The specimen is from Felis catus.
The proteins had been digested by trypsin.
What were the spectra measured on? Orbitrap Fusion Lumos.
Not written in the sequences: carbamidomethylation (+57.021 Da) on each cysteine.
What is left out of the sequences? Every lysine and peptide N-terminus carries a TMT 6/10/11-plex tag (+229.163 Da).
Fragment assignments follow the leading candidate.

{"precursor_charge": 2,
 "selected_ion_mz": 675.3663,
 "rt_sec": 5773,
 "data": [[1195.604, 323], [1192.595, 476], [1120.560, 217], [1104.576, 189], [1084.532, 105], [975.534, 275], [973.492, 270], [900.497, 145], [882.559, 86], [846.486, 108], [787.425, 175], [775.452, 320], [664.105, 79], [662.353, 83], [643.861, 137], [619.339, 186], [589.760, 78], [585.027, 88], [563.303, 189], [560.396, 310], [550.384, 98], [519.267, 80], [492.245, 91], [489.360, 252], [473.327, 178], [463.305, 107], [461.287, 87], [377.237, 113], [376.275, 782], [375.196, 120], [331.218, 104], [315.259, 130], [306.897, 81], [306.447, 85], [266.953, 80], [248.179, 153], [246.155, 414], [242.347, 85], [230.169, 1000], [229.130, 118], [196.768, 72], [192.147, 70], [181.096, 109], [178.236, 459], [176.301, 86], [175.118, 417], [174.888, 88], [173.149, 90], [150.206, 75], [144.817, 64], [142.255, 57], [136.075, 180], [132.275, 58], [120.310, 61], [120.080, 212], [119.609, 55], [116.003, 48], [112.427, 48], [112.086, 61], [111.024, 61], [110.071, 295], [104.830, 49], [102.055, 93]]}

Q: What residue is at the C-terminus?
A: It is arginine (R).

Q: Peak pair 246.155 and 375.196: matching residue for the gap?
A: The spacing comes out at 129.041. That corresponds to glutamate (E), residue mass 129.043.

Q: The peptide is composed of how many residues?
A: Peptide length = 10 residues.

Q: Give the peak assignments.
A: 175.12 (y1); 246.16 (y2); 375.20 (y3); 787.43 (y7); 973.49 (y9); 377.24 (b1); 563.30 (b3); 775.45 (b5); 846.49 (b6); 975.53 (b7); 1104.58 (b8); 229.13 (y2-NH3); 102.06 (imm. E); 112.09 (imm. R-NH3); 120.08 (imm. F); 230.17 (tag ion)

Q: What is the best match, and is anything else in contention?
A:
1) FGELVAEEAR	99%

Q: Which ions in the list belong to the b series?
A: b1, b3, b5, b6, b7 and b8.